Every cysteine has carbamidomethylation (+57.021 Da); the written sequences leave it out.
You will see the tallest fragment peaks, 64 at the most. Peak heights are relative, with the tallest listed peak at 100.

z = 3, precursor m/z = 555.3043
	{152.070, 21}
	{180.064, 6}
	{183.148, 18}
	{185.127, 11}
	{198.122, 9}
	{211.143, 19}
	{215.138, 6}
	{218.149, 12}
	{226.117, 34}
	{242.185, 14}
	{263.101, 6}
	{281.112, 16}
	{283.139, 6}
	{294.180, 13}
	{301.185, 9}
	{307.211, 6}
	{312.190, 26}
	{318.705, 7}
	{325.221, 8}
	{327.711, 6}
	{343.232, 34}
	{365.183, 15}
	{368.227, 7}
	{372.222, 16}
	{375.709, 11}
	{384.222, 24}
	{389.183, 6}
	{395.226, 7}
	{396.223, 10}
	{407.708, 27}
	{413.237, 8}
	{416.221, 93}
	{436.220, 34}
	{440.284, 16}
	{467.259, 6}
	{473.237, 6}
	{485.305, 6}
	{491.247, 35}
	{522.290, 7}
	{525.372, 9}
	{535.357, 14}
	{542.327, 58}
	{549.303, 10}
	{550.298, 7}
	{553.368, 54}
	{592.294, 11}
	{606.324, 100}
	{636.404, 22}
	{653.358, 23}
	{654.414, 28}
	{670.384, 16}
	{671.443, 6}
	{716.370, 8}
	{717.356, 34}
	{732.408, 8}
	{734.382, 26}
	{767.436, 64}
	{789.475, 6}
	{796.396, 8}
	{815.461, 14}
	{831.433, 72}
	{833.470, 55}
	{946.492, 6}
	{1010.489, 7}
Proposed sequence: no reliable match
Precursor neutral mass: 1662.891 Da

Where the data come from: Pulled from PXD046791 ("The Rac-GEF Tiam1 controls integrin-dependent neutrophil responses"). Organism(s): Mus musculus. The study asks how the Rac-GEF Tiam1 controls neutrophil adhesion, migration and effector responses. Proteins binding nucleotide-free GST-Rac1-G15A were pulled down from fMLP-stimulated wild type and Tiam1 knockout mouse neutrophils and identified by mass spectrometry. Sample conditions: material: neutrophils; treatment: fMLP; bait GST-Rac1-G15A; extract: GST-Rac1-G15A pull-down, high-pH reversed-phase fractions. The proteins had been digested by trypsin. Measured on Orbitrap Fusion Lumos (HCD).